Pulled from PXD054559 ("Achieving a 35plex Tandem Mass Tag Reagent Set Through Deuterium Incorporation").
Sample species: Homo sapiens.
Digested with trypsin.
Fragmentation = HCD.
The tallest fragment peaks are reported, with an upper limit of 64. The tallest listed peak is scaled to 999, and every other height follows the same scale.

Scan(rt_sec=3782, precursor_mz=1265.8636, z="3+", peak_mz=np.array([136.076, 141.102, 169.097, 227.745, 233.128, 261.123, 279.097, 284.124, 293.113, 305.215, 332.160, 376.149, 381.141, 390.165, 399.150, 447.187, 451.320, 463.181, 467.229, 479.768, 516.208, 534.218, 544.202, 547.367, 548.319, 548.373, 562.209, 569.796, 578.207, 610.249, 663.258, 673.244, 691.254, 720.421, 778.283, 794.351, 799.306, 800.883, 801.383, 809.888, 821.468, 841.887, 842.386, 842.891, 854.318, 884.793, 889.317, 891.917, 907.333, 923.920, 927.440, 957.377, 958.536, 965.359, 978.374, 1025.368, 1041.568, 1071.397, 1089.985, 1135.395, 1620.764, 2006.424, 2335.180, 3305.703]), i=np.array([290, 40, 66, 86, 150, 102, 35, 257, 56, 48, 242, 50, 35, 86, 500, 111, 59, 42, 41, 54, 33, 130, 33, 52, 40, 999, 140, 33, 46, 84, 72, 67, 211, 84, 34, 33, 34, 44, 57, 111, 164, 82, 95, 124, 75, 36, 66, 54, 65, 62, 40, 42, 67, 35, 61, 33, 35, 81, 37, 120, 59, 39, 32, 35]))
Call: [Acetyl]-SYPADDYESEAAYDPYAYPSDYDM[Oxidation]HTGDPK[TMTpro], probability 0.90
Chemical formula: C162[13C]7H228N34[15N]2O62S; Calculated mass: 3794.5691 Da; Precursor error: -0.0 ppm; Bond coverage: 10 of 29; Source protein: Eukaryotic translation initiation factor 3 subunit L (EIF3L, Q9Y262); Organism: Homo sapiens; Observed mass: 3794.569 Da
Assigned peaks: [(451.320, "y1+"), (548.373, "y2+"), (720.421, "y4+"), (821.468, "y5+"), (958.536, "y6+"), (479.768, "y6++"), (841.887, "y12++"), (293.113, "b2+"), (390.165, "b3+"), (691.254, "b6+"), (854.318, "b7+"), (1041.568, "y7-CH4SO+"), (809.888, "y12-CH4SO++"), (673.244, "b6-H2O+"), (965.359, "b8-H2O+"), (663.258, "a6+"), (284.124, "int(PAD)"), (332.160, "int(YPA)"), (376.149, "int(YDP)"), (399.150, "int(PADD)"), (447.187, "int(YPAD)"), (463.181, "int(YPSD)"), (578.207, "int(PSDYD)"), (136.076, "imm(Y)"), (305.215, "intact tag"), (842.386, "y12++ M+1"), (842.891, "y12++ M+2")]